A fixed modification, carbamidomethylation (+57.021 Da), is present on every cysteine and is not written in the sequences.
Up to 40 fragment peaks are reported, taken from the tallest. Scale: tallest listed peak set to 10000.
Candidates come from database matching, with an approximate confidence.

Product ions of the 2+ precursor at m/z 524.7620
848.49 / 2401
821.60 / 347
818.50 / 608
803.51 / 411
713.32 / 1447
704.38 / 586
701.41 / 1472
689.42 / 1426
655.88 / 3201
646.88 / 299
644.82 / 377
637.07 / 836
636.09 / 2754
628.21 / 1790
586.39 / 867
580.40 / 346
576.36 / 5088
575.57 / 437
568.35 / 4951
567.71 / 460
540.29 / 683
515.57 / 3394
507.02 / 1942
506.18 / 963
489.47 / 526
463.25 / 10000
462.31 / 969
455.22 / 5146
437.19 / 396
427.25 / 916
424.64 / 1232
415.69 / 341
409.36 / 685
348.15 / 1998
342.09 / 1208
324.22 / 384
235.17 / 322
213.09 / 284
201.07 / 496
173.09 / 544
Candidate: ETELIDYR(+10) [confident]
PTMs: a heavy SILAC label on R8
Molecular formula: C39[13C]6H71N7[15N]4O17
Precursor mass error: -1.7 ppm
Matched intensity: 58%
Bonds covered: 5 of 7
Source protein: 2-isopropylmalate synthase (leuA, A6QIQ3)
Assigned peaks: y2 (348.15), y3 (463.25), y4 (576.36), y5 (689.42), y6 (818.50), b5 (586.39), b6 (701.41), b2-H2O (213.09), b3-H2O (342.09), b4-H2O (455.22), b5-H2O (568.35), p-H2O^2+ (515.57)

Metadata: The sample originates from Staphylococcus aureus subsp. aureus str. Newman. The sample: strain: Newman; material: cells; medium: chemically defined medium without methionine; treatment: methionine addition after methionine deprivation; dose: 10 mM methionine. Enzyme used for proteolysis: trypsin. MS2 resolution: low (0.5 m/z tolerance).